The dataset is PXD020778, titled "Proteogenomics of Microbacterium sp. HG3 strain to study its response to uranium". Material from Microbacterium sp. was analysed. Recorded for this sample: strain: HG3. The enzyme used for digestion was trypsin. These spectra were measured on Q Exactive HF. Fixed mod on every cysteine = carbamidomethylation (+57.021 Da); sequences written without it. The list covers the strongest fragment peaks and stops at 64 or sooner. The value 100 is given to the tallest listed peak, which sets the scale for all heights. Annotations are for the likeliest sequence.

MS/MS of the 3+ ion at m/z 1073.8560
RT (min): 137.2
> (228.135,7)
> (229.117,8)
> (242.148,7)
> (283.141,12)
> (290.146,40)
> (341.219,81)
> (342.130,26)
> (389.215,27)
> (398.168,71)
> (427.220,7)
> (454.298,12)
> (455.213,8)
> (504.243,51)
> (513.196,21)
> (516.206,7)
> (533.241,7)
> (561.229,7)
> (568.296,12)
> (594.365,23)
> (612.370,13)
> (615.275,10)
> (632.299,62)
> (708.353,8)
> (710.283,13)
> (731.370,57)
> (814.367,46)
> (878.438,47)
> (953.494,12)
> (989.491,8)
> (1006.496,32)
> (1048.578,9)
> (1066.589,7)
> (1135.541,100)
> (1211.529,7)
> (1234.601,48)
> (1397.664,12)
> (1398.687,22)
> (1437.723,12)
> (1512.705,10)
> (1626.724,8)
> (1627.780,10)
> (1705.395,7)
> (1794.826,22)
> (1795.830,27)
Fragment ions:
y2 +DR	290.146
y3 +V	389.215
y4 +D	504.243
y5 +Q	632.299
y6 +V	731.370
y7 +F	878.438
y8 +Q	1006.496
y9 +E	1135.541
y10 +V	1234.601
y11 +Y	1397.664
y12 +D	1512.705
y13 +N	1626.724
y15 +PA	1794.826
b3 +IVQ	341.219
b4 +I	454.298
b6 +GT	612.370
b9 +PED	953.494
b10 +I	1066.589
y5-NH3	615.275
b6-H2O	594.365
b10-H2O	1048.578
int(VQ)	228.135
int(DI)	229.117
int(QI)	242.148
int(PAN)	283.141
int(PED)	342.130
int(DPAN)	398.168
int(PEDI)	455.213
int(PANDY)	561.229
int(PEDIL)	568.296
y15 isotope	1795.830
Candidate: IVQIGTPEDILMDPANDYVEQFVQDVDR, 99%
Monoisotopic mass: 3218.5442 Da
Share of listed intensity explained: 83%
Backbone bonds with an ion: 18 of 27
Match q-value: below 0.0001
Observed mass: 3218.546 Da
Stretches of unproven order: I1-Q3, G5-T6, P7-D9, L11-D13, P14-A15, D27-R28